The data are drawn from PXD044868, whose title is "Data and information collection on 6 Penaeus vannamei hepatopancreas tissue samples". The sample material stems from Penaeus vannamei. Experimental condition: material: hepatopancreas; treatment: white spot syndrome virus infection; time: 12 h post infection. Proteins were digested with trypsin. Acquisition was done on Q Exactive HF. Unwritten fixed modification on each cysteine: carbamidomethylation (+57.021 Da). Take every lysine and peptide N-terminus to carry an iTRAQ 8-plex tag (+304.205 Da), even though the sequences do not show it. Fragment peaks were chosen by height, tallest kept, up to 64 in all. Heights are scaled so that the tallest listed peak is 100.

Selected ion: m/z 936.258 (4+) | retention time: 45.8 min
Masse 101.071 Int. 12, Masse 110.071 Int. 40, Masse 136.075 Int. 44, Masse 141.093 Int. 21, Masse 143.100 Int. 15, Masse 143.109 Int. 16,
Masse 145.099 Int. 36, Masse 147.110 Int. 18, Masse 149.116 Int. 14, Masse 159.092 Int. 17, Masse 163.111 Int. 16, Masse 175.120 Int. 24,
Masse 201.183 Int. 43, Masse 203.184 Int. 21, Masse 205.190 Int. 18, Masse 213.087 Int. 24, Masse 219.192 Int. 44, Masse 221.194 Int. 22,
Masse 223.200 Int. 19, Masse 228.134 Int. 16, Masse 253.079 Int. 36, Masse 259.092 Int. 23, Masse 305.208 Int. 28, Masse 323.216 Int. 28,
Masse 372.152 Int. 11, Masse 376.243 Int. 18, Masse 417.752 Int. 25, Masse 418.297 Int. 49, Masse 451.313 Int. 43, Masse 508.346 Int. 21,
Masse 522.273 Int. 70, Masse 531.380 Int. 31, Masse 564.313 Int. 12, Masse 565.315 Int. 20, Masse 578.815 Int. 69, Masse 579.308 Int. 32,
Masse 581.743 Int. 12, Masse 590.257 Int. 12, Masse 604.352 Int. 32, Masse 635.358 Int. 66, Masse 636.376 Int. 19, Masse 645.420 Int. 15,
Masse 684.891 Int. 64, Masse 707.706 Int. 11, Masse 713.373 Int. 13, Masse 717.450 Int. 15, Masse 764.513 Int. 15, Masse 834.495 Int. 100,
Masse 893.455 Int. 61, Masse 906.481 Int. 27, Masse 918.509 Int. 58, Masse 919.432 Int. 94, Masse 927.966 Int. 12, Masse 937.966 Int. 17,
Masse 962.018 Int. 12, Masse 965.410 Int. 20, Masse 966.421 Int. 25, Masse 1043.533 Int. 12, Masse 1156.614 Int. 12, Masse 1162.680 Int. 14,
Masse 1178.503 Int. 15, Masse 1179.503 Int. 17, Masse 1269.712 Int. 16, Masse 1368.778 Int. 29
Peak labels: 101.071 -> immonium Q, 110.071 -> immonium H, 417.752 -> y5++, 451.313 -> y1+, 522.273 -> b8++, 578.815 -> b9++, 635.358 -> b10++, 684.891 -> b11++, 834.495 -> y5+, 906.481 -> b7+, 918.509 -> y6-NH3+, 962.018 -> b16++, 1043.533 -> b8+, 1156.614 -> b9+, 1162.680 -> y8+, 1269.712 -> b10+, 1368.778 -> b11+
Sequence: SGSGLEAHLIVPNSQQNTEISINLTPTQGK, very likely
Elemental formula: C147[13C]14H269N45[15N]2O54 | Calculated mass: 3741.0158 Da | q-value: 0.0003 | Neutral mass: 3741.003 Da | Order not shown by the fragments: S1-A7, P12-Q16, N17-I22, N23-T25, P26-G29